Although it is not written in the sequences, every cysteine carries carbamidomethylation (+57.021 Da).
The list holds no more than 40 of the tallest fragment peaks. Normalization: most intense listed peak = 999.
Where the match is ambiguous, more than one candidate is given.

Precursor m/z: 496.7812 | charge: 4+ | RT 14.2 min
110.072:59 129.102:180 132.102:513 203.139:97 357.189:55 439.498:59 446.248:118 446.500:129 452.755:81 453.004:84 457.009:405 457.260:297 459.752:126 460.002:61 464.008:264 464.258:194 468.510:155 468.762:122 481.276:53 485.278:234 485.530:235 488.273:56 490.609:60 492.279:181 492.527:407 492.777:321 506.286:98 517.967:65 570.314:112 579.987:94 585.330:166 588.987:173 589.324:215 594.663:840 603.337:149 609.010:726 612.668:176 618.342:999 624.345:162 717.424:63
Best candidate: RAEKERLQQQKRTEAL
Probability correct: 0.99
Modifications: none | Formula: C82H146N30O27 | Calculated monoisotopic mass: 1983.0974 Da | Matched intensity: 49% | Organism: Homo sapiens
Explained peaks:
110.072 59 unassigned
129.102 180 unassigned
132.102 513 y1
203.139 97 y2
357.189 55 b3
439.498 59 unassigned
446.248 118 unassigned
446.500 129 unassigned
452.755 81 unassigned
453.004 84 unassigned
457.009 405 unassigned
457.260 297 unassigned
459.752 126 unassigned
460.002 61 unassigned
464.008 264 unassigned
464.258 194 unassigned
468.510 155 unassigned
468.762 122 unassigned
481.276 53 unassigned
485.278 234 b4
485.530 235 unassigned
488.273 56 unassigned
490.609 60 unassigned
492.279 181 parent-H2O++++
492.527 407 parent-NH3++++
492.777 321 parent-NH3++++ isotope
506.286 98 b8++
517.967 65 b12+++
570.314 112 b9++
579.987 94 unassigned
585.330 166 unassigned
588.987 173 unassigned
589.324 215 y5
594.663 840 b14+++
603.337 149 unassigned
609.010 726 unassigned
612.668 176 unassigned
618.342 999 b15+++
624.345 162 unassigned
717.424 63 y6

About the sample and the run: Species of origin: Homo sapiens. Experimental condition: material: prefrontal cortex, sarkosyl-insoluble filament extract; clinical group: FTLD-TDP type C; extract: sarkosyl-insoluble, chymotrypsin digest; fraction: 2. The proteins were cleaved with chymotrypsin. The mass spectrometer used was Q Exactive Plus, with HCD as the fragmentation method.